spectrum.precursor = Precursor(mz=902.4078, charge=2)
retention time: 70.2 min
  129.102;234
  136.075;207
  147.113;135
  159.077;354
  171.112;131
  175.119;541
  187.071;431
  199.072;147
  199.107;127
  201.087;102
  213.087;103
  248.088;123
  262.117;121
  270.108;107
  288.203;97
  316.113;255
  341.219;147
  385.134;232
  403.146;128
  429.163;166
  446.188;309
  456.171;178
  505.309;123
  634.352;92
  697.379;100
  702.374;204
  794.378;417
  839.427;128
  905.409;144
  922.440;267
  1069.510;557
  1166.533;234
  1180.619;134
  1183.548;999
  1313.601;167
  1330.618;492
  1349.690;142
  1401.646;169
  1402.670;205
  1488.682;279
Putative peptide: DAESAFNFQC[+57.0215]ETTKR, probability 90%
Formula: C75H114N22O28S
Error: +6.5 ppm
Matched intensity: 68%
Measured neutral mass: 1802.801 Da
Order not fixed by the main ion series: D1-A2, T12-K14
Identified fragments: 159.077 -> a2 | 175.119 -> y1 | 187.071 -> b2 | 201.087 -> int(AE) | 262.117 -> int(FN) | 316.113 -> b3 | 385.134 -> b4-18 | 403.146 -> b4 | 456.171 -> b5-18 | 505.309 -> y4 | 634.352 -> y5 | 794.378 -> y6 | 905.409 -> y7-17 | 922.440 -> y7 | 1069.510 -> y8 | 1166.533 -> y9-17 | 1183.548 -> y9 | 1313.601 -> y10-17 | 1330.618 -> y10 | 1401.646 -> y11 | 1488.682 -> y12

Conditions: Sample origin: Schistosoma mansoni. Experimental condition: material: male head; time: adult, 45 days after mouse infection; sex: male. The proteins underwent trypsin digestion.